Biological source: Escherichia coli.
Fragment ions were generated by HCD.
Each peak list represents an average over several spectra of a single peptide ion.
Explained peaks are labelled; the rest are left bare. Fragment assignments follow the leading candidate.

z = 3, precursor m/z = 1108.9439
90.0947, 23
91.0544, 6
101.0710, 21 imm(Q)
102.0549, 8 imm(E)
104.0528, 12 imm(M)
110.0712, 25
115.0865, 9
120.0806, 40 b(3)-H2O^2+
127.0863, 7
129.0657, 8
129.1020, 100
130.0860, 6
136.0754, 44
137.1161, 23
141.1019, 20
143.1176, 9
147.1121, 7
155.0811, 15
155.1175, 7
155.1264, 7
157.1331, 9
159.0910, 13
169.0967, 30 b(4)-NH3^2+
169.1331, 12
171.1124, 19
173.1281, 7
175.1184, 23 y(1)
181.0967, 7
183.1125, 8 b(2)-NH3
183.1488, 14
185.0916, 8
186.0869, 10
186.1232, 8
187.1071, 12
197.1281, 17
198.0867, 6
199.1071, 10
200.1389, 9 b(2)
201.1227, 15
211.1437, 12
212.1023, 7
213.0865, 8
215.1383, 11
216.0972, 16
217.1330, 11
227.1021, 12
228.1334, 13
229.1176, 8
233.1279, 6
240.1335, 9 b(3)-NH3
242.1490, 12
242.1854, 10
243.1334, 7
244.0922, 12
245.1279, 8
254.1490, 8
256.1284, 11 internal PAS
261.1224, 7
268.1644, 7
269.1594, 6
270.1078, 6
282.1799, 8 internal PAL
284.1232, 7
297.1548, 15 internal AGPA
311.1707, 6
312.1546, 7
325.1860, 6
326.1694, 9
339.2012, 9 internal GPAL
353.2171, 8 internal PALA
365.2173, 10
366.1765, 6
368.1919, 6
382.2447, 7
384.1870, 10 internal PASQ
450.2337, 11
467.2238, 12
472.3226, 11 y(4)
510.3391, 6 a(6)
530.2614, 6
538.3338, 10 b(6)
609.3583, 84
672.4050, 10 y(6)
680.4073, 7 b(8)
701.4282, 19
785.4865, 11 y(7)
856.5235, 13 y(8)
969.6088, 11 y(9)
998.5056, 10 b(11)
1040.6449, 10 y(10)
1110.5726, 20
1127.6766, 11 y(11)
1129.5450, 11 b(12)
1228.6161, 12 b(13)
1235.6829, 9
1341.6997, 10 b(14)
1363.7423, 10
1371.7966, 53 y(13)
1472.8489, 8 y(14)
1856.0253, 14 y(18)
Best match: KAGPALAAGC(cam)TMVLKPASQTPFSALALAELAIR
P(correct): 0.99
Close rivals: n/a
Monoisotopic mass: 3323.8098 Da | Explained intensity: 33% | Protein match: Succinate-semialdehyde dehydrogenase [NADP(+)] GabD (gabD, P25526) | Position in protein: 166-198 | Protein's organism: Escherichia coli | Stretches of unproven order: K1-A2, G3-L6, G9-T11, P16-Q19, P21-F22, A28-E29, L30-I32